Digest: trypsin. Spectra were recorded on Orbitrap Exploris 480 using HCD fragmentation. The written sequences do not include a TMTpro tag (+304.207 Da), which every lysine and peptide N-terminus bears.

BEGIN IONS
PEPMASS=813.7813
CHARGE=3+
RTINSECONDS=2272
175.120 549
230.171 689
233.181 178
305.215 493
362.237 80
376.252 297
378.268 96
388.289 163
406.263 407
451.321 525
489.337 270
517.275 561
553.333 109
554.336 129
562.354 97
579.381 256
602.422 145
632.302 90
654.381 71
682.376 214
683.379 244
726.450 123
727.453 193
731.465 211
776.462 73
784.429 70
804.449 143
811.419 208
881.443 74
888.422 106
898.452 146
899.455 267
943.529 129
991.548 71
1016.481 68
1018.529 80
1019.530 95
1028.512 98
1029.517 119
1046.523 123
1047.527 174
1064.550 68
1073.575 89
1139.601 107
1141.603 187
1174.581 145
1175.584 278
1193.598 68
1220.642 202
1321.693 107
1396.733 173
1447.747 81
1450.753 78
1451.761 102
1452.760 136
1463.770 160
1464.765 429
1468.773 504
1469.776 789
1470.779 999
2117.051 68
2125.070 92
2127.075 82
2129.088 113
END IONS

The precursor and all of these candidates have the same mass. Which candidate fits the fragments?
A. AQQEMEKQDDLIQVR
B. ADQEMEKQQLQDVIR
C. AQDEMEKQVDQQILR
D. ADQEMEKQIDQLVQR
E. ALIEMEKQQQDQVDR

E, namely ALIEMEKQQQDQVDR. Series b and y, matched ions: 3 for A, 2 for B, 2 for C, 3 for D and 11 for E.

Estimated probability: 0.99
Labelled peaks:
mz,ion
175.120,y1
305.215,tag ion
376.252,b1
489.337,b2
517.275,y4
602.422,b3
632.302,y5
731.465,b4
776.462,b8^2+
888.422,y7
991.548,b6
1016.481,y8
Another precursor seems to contribute: TFEESFQK [z=2] - y1 451.321, b2 553.333, y2 579.381, b3 682.376, y3 726.450, b4 811.419, b5 898.452